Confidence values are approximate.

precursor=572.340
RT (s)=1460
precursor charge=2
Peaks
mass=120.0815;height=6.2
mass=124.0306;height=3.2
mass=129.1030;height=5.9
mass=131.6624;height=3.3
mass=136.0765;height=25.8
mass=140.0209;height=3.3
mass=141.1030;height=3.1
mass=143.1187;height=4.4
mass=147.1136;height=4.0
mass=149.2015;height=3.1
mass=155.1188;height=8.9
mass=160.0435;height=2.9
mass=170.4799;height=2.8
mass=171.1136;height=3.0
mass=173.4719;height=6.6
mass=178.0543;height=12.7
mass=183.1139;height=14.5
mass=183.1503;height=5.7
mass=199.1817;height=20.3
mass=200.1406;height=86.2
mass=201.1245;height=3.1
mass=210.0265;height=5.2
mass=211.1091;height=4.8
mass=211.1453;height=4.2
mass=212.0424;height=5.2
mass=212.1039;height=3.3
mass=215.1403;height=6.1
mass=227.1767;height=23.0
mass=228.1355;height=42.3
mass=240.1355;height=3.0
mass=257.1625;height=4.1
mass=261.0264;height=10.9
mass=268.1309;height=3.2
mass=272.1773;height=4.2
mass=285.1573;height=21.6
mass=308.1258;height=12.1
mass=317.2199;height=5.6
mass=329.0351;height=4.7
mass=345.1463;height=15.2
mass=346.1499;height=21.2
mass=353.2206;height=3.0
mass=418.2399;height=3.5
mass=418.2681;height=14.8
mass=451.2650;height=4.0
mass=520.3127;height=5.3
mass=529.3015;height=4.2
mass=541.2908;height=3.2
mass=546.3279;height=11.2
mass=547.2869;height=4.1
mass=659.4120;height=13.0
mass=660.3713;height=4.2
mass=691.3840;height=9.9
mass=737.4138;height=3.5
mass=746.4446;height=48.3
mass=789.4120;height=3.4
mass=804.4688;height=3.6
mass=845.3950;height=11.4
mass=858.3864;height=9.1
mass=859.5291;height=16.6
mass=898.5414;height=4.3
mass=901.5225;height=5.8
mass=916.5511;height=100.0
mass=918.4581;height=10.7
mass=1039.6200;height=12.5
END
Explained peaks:
ion	m/z
y1+	147.11
y3+	317.22
y4+	418.27
y5+	546.33
y6+	659.41
y7+	746.44
y8+	859.53
y9+	916.55
b2+	228.14
b3+	285.16
y1-H2O+	129.10
y5-NH3+	529.30
y9-H2O+	898.54
b2-NH3+	211.11
b3-NH3+	268.13
a2+	200.14
a3+	257.16
internal LG-CO	143.12
internal LG	171.11
internal LS-H2O	183.11
internal LS	201.12
Rank 1: NLGLSIQTGLK (high, 99%)
Mods: none; Formula: C50H90N14O16; Calculated mass: 1142.6659 Da; Intensity explained: 56%; Bond coverage: 8 of 10; Protein match: 3-dehydroquinate synthase (aroB, Q1PVR9); Position in protein: 300-310; Residues whose order the peaks leave open: N1-L2, G9-L10

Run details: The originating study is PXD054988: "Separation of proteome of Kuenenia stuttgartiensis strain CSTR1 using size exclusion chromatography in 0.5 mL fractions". Taxonomy: Candidatus Kuenenia stuttgartensis. The sample: run type: fraction series; strain: CSTR1; material: cell extract; extract: size exclusion fraction F17 (0.5 mL); fraction: F17. Protease: trypsin. Run on Orbitrap Fusion, fragmented with HCD.